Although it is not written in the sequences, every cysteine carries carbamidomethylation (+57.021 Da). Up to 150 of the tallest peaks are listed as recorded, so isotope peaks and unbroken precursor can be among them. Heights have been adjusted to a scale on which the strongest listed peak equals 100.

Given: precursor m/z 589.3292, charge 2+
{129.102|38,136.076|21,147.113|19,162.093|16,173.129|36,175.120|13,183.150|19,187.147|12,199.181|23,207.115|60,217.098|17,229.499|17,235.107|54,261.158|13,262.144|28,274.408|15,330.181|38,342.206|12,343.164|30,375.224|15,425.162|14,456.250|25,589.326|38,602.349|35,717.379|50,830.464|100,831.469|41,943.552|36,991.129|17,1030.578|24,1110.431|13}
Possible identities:
#1 FSILDNIIDK [0.99]
Modifications: none; Chemical formula: C54H88N12O17; Monoisotopic mass: 1176.6390 Da; Precursor error: +4.1 ppm; Cleavages seen: 8 of 9; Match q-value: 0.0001; Precursor neutral mass: 1176.644 Da
Annotated peaks: 129.10 y1-H2O+, 147.11 y1+, 207.12 a2+, 217.10 b2-H2O+, 235.11 b2+, 262.14 y2+, 330.18 b3-H2O+, 342.21 int. ILD, 343.16 int. LDN, 375.22 y3+, 456.25 int. ILDN, 589.33 p++, 602.35 y5+, 717.38 y6+, 830.46 y7+, 831.47 y7+ 13C, 943.55 y8+, 1030.58 y9+

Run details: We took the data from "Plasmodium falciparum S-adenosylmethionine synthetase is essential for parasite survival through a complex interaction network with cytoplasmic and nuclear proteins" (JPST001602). Experimental condition: organism: Plasmodium falciparum; strain: NF54; extract: streptavidin pull-down of biotinylated proteins; method: nanoLC-MS/MS Orbitrap Exploris 480 DDA positive mode. Digest: trypsin. Fragmentation mode: HCD.